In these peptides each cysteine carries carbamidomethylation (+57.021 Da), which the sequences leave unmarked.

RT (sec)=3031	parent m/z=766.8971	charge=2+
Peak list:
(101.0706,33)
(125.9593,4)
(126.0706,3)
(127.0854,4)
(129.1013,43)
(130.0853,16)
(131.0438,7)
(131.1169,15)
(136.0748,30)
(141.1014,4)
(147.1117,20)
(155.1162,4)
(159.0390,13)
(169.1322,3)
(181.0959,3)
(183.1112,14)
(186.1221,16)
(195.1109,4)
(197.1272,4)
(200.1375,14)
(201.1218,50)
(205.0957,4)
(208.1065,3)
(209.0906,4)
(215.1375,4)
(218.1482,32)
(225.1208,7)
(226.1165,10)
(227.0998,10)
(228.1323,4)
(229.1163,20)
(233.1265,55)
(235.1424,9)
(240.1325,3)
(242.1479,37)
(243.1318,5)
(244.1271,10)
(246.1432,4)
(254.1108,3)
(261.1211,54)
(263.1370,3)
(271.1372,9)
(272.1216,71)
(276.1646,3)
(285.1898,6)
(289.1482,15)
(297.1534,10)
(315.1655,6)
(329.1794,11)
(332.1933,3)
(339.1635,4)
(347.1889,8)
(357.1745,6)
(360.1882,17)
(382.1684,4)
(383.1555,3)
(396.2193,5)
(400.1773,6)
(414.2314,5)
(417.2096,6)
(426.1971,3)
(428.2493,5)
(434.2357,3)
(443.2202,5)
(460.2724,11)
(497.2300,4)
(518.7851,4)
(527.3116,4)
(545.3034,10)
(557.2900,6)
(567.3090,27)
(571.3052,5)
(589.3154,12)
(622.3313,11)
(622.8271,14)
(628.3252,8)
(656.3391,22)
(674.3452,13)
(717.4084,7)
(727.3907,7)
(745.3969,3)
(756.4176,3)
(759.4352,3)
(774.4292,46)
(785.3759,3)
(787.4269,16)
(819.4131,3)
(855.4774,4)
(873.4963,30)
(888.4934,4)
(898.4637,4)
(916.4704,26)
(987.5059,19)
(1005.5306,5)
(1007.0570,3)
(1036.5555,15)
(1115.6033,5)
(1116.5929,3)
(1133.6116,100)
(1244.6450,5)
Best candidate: (carb)-DLQPYVGKELEAK
Reliability: 0.85
Alternatives: other (prob. 0.15)
PTMs: carbamylation on the N-terminus; Formula: C68H109N17O23; Mass error: -5.6 ppm; Explained intensity: 76%; Cleavages seen: 12 of 12; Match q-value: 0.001; Measured neutral mass: 1531.780 Da; Residues the ladder does not order: none
Peak assignments:
y10	1133.6116
b2	272.1216
internal-PY-CO	233.1265
internal-PY	261.1211
y2-NH3	201.1218
y7	774.4292
y1-H2O	129.1013
internal-LQ	242.1479
immonium Q	101.0706
y2	218.1482
immonium Y	136.0748
y8	873.4963
y10²⁺	567.3090
y1	147.1117
internal-PYV	360.1882
y1-NH3	130.0853
internal-GK	186.1221
y9	1036.5555
y11-NH3²⁺	622.8271
y2-H2O	200.1375
internal-PYVGKE	674.3452
b1	159.0390
y5	589.3154
y11-H2O²⁺	622.3313
y3-H2O	329.1794
y4	460.2724
internal-GKE-H2O	297.1534
internal-PYVGK	545.3034
a2	244.1271
internal-QP	226.1165
internal-YV-CO	235.1424
y3	347.1889
y6	717.4084
a1	131.0438
internal-EL-H2O	225.1208
b3	400.1773
internal-PYVG	417.2096
internal-GKE	315.1655
internal-VGK	285.1898
y11-NH3	1244.6450
y8-H2O²⁺	428.2493
y10-H2O	1115.6033
internal-VGKE	414.2314
y5-H2O	571.3052
internal-EL	243.1318
internal-EL-CO	215.1375
b4	497.2300
y9²⁺	518.7851
b3-H2O	382.1684
y7-H2O	756.4176
y10-NH3	1116.5929
internal-YV	263.1370
b3-NH3	383.1555
b2-H2O	254.1108

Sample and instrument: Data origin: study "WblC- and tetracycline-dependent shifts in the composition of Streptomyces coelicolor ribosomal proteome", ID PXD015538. The sample comes from Streptomyces coelicolor A3(2). Sample details: strain: A3(2); material: 70S ribosome fraction; genotype: wild type; treatment: untreated. Enzyme: trypsin. Peptides were fragmented with HCD and the spectra were recorded on Q Exactive.